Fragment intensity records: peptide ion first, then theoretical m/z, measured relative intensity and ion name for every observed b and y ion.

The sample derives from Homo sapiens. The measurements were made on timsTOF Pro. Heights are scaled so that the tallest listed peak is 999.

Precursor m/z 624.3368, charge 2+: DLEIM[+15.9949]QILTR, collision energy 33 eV
358.1609	473	b3+
389.2507	592	y3+
502.3347	815	y4+
618.2803	999	b5+
630.3933	447	y5+
777.4287	644	y6+
890.5128	545	y7+
1019.5554	703	y8+

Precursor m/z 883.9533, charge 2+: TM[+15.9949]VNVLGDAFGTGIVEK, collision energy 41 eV
249.0904	501	b2+
375.2238	999	y3+
462.2017	102	b4+
545.3293	438	y5+
561.2701	106	b5+
646.3770	340	y6+
674.3542	459	b6+
846.4026	174	b8+
921.5040	187	y9+
1093.5524	340	y11+
1206.6365	230	y12+
1305.7050	302	y13+

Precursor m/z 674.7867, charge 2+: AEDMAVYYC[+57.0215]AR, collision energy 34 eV
447.1544	543	b4+
518.1915	999	b5+
569.2501	526	y4+
617.2599	202	b6+
732.3134	762	y5+
831.3818	833	y6+
902.4189	701	y7+
1033.4594	675	y8+
1148.4863	447	y9+

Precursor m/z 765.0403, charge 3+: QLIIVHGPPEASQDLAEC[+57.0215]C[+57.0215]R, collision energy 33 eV
242.1499	504	b2+
355.2340	909	b3+
569.7344	999	y9++
621.8457	756	b12++
624.2228	828	y4+
695.2599	351	y5+
743.3884	828	b14++
808.3440	576	y6+
923.3710	333	y7+
969.9435	900	y17++
1026.4855	612	y18++
1084.6150	765	b10+
1138.4615	792	y9+
1155.6521	612	b11+

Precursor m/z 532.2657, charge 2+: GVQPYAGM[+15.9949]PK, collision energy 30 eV
244.1656	503	y2+
391.2010	894	y3+
448.2224	999	y4+
519.2595	414	y5+
616.3090	406	b6+
779.3756	609	y7+
820.3658	707	b8+

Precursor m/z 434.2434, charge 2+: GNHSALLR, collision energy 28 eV
309.1306	648	b3+
401.2871	999	y3+
472.3242	855	y4+
559.3562	837	y5+
580.2838	756	b6+
696.4152	126	y6+

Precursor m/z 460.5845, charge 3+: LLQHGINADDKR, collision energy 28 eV
303.2139	512	y2+
418.2408	626	y3+
513.2598	785	y9++
533.2678	646	y4+
577.2891	179	y10++
604.3049	502	y5+
633.8311	457	y11++
718.3478	542	y6+
776.4413	929	b7+
831.4319	497	y7+
888.4534	999	y8+
1025.5123	691	y9+

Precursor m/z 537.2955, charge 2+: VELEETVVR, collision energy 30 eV
229.1183	517	b2+
373.2558	526	y3+
474.3035	438	y4+
603.3461	840	y5+
701.3352	230	b6+
732.3887	999	y6+
845.4727	844	y7+
974.5153	592	y8+

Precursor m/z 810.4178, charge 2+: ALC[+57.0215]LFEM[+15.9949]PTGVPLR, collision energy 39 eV
345.1591	428	b3+
385.2558	999	y3+
458.2432	617	b4+
484.3242	347	y4+
541.3456	377	y5+
739.4461	474	y7+
881.3896	51	b7+
886.4815	46	y8+
1015.5241	668	y9+
1162.5925	989	y10+
1275.6765	438	y11+

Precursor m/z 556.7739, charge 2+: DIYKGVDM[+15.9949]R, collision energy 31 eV
437.1813	438	y3+
520.2766	250	b4+
536.2497	367	y4+
577.2980	660	b5+
676.3665	999	b6+
938.4288	262	b8+

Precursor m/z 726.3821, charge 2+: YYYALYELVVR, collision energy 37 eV
327.1339	350	b2+
373.2558	399	y3+
486.3398	337	y4+
490.1973	596	b3+
561.2344	419	b4+
615.3824	576	y5+
674.3184	407	b5+
778.4457	436	y6+
891.5298	999	y7+
962.5670	243	y8+
1079.5084	197	b8+
1125.6302	592	y9+
1288.6936	280	y10+